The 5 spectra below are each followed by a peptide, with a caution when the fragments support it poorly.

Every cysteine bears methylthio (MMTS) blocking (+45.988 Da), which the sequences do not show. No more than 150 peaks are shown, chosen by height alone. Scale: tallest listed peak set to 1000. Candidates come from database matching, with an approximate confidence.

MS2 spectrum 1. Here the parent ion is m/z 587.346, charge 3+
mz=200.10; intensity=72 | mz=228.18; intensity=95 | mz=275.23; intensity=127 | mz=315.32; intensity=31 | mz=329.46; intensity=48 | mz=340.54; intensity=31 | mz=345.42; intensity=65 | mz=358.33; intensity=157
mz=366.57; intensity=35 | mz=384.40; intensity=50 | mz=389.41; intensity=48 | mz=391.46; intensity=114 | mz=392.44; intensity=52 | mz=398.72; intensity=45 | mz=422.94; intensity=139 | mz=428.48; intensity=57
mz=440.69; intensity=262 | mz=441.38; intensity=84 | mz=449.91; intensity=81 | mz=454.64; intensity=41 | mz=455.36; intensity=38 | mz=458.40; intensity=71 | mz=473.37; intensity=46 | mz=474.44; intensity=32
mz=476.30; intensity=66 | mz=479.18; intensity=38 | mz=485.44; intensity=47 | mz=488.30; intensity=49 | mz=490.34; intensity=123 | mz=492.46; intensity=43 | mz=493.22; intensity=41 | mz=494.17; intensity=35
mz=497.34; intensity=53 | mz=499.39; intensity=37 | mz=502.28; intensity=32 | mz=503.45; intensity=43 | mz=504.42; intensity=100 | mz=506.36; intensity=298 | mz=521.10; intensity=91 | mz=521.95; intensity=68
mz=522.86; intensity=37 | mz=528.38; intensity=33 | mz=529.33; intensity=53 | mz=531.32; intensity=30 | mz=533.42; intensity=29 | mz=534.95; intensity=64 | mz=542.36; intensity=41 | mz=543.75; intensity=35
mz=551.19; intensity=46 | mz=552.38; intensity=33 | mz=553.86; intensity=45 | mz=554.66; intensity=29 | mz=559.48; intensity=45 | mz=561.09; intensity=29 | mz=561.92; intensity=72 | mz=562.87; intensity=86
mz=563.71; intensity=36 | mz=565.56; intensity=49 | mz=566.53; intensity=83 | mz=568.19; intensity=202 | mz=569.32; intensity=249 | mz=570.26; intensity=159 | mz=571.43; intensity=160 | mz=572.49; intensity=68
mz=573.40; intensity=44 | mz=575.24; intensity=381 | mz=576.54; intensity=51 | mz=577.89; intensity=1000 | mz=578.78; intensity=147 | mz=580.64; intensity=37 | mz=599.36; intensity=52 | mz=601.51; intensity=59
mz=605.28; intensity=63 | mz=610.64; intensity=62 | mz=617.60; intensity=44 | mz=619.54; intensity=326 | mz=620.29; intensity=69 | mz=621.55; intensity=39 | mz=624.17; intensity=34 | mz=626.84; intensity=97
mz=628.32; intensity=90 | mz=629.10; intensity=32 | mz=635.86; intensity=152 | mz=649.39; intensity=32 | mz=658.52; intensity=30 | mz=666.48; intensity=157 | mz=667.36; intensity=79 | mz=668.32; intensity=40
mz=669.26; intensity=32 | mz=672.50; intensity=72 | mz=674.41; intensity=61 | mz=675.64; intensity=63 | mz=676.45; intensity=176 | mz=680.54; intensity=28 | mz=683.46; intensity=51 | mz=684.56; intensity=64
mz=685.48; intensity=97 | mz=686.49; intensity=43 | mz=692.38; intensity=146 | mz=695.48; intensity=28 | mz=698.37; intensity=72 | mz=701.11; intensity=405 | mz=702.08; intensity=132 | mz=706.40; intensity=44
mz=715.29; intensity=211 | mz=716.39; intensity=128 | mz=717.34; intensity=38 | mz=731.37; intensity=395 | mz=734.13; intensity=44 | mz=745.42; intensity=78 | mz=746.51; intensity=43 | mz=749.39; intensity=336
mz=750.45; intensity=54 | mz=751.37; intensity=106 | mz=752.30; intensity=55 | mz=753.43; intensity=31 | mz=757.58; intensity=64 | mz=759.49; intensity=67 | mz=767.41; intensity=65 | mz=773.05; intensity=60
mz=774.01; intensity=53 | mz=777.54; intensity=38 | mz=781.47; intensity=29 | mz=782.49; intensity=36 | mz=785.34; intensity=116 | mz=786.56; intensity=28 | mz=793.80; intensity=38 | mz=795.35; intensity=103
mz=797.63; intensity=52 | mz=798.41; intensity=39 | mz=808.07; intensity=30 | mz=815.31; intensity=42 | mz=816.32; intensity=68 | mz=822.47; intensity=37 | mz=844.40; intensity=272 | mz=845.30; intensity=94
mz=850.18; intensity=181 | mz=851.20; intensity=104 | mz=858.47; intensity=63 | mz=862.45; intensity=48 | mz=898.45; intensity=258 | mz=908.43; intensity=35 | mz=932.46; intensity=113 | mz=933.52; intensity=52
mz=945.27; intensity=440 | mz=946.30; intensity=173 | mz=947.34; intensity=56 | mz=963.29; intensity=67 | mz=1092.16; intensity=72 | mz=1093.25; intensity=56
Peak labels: 731.37 y7-H2O | 749.39 y7 | 506.36 b9(2+) | 898.45 b8 | 676.45 b13-H2O(2+) | 635.86 b12(2+) | 692.38 y6 | 490.34 y4 | 785.34 b7 | 391.46 y3 | 626.84 b12-H2O(2+) | 685.48 b13(2+) | 449.91 b8(2+) | 698.37 b6 | 750.45 y7+i | 599.36 b5 | 862.45 y8
Best match: KLEEVVSILGTTVPFK [0.95]

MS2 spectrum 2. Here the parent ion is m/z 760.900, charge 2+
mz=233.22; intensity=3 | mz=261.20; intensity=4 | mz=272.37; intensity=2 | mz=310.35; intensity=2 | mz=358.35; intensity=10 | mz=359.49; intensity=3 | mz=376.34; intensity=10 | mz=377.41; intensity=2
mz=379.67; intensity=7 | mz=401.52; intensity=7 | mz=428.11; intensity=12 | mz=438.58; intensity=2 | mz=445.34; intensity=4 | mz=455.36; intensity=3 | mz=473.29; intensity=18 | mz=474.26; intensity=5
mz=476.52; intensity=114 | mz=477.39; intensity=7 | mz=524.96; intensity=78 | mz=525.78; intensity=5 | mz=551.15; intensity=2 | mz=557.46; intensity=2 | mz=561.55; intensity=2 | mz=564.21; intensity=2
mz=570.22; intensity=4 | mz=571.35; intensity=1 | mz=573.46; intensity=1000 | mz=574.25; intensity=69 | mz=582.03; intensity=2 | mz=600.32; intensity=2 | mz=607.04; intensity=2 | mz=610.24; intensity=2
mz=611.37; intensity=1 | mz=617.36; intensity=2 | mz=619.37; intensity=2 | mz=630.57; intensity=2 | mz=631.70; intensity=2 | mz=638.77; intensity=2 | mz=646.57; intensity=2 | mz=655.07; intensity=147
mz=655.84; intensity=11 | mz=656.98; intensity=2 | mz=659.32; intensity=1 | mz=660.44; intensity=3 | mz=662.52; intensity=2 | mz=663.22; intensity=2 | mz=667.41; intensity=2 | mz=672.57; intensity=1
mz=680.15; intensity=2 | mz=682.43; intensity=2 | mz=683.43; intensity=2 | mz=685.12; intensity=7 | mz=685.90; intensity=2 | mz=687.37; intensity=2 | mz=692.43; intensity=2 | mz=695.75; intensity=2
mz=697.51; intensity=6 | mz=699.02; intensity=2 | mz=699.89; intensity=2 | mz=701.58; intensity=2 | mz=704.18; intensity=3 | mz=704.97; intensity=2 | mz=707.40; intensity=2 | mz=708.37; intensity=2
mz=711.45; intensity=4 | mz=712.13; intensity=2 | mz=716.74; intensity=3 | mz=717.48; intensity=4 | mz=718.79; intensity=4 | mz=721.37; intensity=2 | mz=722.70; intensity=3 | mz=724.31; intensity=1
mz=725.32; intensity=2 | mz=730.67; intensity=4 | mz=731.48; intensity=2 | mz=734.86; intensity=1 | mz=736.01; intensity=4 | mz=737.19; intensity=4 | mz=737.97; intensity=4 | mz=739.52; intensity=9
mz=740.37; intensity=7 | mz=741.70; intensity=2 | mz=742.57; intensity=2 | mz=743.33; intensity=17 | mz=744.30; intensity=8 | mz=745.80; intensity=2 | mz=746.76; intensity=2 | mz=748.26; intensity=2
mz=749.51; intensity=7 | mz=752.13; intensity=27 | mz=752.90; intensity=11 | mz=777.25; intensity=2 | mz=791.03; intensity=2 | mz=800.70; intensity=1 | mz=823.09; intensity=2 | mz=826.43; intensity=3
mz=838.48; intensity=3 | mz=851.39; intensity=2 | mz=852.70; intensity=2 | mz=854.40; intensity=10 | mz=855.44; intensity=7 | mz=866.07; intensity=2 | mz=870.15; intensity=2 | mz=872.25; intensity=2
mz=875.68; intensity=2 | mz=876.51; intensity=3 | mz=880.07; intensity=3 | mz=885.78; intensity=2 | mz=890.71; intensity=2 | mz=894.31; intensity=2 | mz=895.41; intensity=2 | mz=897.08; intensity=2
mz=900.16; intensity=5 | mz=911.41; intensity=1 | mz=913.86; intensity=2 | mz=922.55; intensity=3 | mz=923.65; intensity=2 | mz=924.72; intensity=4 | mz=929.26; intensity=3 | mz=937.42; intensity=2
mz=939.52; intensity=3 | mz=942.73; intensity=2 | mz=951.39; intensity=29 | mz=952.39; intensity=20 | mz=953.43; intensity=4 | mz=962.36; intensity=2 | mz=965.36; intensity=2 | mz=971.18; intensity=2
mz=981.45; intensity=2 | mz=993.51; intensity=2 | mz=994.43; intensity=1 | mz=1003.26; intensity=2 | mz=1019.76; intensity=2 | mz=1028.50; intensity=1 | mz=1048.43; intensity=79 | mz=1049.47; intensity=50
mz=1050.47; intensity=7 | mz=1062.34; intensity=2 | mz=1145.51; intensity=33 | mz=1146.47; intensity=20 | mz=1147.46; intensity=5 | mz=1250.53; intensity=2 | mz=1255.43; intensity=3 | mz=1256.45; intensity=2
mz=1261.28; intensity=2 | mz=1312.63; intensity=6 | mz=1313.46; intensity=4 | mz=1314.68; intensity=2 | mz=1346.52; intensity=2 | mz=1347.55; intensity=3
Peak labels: 573.46 y10(2+) | 655.07 y11(2+) | 476.52 y8(2+) | 1048.43 y9 | 524.96 y9(2+) | 1049.47 y9+i | 1145.51 y10 | 951.39 y8 | 952.39 y8+i | 1146.47 y10+i
Best match: DPYPPPPPPQFLR [0.90]

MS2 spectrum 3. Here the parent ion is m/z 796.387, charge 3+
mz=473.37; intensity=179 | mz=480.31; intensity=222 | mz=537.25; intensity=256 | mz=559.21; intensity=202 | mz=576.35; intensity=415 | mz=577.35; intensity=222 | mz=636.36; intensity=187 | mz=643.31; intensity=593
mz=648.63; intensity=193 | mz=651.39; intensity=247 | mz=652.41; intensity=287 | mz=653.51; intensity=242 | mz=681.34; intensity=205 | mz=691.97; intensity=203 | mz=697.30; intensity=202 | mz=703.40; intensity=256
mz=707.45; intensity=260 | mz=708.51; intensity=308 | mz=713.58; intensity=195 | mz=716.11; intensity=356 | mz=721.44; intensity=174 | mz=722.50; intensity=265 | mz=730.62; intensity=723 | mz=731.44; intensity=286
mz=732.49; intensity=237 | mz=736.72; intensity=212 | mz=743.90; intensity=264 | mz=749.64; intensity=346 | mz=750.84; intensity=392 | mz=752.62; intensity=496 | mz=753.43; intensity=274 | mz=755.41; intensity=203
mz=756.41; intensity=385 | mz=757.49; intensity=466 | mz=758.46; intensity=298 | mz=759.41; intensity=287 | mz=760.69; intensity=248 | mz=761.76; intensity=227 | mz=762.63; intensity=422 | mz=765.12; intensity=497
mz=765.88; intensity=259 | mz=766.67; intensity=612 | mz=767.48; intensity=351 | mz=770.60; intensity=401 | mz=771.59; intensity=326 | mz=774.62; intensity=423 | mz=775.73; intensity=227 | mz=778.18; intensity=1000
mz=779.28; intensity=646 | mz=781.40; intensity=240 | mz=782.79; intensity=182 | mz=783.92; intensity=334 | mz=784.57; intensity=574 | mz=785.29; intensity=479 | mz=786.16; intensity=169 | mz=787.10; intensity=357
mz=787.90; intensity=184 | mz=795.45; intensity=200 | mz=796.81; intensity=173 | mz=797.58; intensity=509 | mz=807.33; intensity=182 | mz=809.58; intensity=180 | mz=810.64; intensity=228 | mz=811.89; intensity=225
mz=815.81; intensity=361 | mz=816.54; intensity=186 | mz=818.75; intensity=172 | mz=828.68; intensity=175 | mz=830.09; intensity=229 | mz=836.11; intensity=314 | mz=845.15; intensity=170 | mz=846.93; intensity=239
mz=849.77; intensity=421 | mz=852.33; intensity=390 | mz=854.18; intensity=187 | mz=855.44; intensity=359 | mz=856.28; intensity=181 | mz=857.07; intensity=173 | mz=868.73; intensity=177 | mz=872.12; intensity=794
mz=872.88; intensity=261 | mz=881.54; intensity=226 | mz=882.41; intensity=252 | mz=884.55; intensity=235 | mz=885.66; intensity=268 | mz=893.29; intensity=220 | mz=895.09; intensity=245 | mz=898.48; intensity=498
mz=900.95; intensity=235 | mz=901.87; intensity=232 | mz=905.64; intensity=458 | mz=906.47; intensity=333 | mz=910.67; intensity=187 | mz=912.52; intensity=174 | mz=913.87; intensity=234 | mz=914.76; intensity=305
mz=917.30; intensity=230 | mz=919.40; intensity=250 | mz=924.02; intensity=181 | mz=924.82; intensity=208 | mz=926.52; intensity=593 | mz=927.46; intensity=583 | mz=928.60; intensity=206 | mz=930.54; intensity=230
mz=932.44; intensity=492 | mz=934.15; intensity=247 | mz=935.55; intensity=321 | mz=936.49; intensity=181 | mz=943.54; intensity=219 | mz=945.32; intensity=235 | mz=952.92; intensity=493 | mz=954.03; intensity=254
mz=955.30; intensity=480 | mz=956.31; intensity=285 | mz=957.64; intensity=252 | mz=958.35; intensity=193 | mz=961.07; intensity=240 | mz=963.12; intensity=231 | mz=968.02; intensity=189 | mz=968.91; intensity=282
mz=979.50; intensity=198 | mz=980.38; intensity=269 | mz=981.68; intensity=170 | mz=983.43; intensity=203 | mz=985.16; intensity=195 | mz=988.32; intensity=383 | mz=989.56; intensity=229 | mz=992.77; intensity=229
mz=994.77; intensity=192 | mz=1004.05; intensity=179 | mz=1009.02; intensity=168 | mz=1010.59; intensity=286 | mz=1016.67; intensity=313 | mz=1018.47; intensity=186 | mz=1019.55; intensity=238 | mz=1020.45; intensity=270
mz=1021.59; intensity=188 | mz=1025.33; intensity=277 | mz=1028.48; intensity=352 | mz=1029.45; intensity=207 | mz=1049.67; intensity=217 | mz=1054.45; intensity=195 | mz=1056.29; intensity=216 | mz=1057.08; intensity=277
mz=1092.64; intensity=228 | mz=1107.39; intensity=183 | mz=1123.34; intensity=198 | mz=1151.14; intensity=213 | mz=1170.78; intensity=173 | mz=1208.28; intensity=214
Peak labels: no assignments
Best match: no confident match

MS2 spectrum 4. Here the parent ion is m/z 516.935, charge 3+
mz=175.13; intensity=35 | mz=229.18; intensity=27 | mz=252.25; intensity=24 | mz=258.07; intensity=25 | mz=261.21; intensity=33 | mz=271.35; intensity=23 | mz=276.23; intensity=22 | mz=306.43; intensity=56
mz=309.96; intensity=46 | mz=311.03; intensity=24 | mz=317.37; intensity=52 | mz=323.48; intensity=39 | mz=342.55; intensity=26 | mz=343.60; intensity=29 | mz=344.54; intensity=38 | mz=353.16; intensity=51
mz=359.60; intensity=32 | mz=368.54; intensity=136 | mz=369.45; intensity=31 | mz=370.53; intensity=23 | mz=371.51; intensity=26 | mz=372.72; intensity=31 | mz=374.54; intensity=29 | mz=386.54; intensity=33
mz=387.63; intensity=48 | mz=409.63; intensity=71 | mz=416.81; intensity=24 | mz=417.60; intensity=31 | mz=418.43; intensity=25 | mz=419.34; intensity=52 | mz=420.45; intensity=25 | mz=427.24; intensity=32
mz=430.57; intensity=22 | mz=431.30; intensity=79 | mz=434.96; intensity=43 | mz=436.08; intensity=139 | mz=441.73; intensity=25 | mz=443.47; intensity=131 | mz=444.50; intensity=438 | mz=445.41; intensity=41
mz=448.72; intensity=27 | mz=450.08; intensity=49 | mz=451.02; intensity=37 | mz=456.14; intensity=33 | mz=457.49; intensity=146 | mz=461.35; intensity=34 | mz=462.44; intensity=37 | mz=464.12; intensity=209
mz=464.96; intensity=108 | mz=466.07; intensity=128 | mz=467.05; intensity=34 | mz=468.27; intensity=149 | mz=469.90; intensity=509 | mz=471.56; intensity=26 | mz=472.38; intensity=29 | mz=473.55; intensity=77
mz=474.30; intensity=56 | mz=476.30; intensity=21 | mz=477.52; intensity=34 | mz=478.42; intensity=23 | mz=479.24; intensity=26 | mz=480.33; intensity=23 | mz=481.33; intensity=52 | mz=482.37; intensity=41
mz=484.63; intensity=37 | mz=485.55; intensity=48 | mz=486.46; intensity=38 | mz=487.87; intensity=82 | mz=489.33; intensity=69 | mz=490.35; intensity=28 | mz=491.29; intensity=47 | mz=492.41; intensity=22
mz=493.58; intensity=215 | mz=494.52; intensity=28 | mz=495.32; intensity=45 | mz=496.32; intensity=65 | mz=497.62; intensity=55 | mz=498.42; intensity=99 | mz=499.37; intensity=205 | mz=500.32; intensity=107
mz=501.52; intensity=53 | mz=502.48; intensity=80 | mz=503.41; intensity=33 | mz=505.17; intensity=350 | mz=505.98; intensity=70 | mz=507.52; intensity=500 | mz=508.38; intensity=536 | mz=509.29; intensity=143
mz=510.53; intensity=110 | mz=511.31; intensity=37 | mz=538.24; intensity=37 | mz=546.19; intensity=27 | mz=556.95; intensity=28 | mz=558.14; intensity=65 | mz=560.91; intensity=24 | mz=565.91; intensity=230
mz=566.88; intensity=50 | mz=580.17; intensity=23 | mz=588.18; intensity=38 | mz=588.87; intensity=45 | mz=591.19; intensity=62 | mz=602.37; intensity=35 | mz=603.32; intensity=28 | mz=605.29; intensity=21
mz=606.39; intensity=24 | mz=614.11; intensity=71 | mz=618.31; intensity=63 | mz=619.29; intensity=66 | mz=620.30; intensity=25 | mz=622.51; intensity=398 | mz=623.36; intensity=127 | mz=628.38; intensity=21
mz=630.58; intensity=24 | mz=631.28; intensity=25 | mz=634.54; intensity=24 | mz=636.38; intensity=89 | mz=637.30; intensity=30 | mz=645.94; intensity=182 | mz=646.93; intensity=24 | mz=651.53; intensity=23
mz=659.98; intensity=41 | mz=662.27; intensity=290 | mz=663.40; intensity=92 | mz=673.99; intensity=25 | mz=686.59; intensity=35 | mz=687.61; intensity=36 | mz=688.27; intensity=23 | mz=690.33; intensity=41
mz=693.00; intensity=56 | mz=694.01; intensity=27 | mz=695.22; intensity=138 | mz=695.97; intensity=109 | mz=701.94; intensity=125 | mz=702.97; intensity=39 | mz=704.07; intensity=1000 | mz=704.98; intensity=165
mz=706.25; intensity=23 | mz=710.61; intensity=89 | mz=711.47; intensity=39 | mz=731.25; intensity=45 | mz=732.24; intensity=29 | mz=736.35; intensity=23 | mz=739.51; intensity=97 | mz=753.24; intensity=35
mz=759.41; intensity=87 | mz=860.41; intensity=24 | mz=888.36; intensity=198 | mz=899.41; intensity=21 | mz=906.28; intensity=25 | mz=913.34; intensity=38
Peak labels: 704.07 y11(2+) | 508.38 y4 | 469.90 y11(3+) | 444.50 y7(2+) | 622.51 y10(2+) | 662.27 b6 | 565.91 y9(2+) | 457.49 b8(2+) | 509.29 y4+i | 701.94 b12(2+) | 739.51 y12(2+) | 663.40 b6+i | 636.38 y5 | 637.30 y5+i
Best match: AAYLKDNHQPYTK [0.90]

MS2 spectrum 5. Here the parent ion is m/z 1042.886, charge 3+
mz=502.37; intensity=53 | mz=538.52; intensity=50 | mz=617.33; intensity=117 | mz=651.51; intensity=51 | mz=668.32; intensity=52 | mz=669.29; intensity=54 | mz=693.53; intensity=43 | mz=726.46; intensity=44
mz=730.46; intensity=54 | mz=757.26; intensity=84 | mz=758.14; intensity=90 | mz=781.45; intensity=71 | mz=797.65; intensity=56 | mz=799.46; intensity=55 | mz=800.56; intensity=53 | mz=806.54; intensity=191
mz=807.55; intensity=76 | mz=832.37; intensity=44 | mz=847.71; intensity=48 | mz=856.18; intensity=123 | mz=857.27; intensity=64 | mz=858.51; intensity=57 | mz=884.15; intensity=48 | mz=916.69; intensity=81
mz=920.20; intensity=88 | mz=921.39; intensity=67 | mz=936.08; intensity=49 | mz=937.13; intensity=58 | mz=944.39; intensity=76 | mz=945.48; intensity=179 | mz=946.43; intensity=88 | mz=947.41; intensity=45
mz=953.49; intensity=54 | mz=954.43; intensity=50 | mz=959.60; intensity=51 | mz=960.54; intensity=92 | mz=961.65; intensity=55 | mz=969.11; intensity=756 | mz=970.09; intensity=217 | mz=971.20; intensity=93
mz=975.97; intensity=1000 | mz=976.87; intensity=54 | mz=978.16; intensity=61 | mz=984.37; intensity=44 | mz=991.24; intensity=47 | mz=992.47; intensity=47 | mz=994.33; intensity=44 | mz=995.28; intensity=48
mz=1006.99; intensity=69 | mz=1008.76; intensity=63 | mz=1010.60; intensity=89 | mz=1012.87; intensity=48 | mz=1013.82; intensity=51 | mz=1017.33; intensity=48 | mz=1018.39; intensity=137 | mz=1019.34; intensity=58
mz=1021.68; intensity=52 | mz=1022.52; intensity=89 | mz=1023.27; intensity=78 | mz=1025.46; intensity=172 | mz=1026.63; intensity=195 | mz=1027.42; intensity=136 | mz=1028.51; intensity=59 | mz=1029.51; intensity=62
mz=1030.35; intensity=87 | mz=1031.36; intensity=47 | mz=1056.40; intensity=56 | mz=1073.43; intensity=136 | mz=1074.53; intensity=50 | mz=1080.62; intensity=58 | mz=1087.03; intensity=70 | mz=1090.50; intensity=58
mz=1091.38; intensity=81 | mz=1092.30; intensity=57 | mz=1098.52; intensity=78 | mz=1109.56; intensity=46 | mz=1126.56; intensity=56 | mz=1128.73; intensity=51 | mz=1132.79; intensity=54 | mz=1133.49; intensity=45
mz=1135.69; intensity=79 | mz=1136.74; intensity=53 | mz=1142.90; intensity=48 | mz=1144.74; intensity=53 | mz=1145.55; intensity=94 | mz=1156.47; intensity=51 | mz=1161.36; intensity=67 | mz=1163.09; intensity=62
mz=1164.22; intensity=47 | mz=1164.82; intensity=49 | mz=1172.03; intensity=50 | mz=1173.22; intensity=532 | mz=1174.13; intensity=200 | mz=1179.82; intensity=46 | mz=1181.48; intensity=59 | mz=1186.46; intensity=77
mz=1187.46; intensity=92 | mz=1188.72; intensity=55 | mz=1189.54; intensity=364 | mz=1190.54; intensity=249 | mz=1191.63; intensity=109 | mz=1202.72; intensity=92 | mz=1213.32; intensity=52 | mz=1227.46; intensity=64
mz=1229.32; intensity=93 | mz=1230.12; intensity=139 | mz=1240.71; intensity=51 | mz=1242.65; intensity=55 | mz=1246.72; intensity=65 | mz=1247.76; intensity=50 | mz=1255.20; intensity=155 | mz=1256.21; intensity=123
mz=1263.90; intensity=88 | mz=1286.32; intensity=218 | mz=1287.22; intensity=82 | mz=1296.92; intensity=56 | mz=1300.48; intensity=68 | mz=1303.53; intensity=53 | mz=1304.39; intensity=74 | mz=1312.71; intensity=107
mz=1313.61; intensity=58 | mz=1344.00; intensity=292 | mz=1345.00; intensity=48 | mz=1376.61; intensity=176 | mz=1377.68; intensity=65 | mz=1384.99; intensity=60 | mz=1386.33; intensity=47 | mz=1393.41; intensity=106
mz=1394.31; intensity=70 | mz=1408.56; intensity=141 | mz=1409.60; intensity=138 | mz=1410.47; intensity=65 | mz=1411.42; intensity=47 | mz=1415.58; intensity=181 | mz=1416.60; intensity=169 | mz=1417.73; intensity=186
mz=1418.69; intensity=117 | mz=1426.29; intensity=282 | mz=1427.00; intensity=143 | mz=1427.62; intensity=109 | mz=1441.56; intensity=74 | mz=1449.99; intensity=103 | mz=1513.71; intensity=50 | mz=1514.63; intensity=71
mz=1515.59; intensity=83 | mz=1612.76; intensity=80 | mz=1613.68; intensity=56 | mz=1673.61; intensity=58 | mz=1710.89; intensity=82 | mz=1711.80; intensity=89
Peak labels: no assignments
Best match: not identified

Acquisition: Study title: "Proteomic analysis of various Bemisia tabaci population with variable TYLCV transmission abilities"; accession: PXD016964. The specimen is from Bemisia tabaci. The sample: material: whole adult insects; medium: cotton seedlings. Protein digestion was performed with trypsin. The instrument was LTQ Orbitrap Velos. Fragment m/z values are accurate only to about 0.5.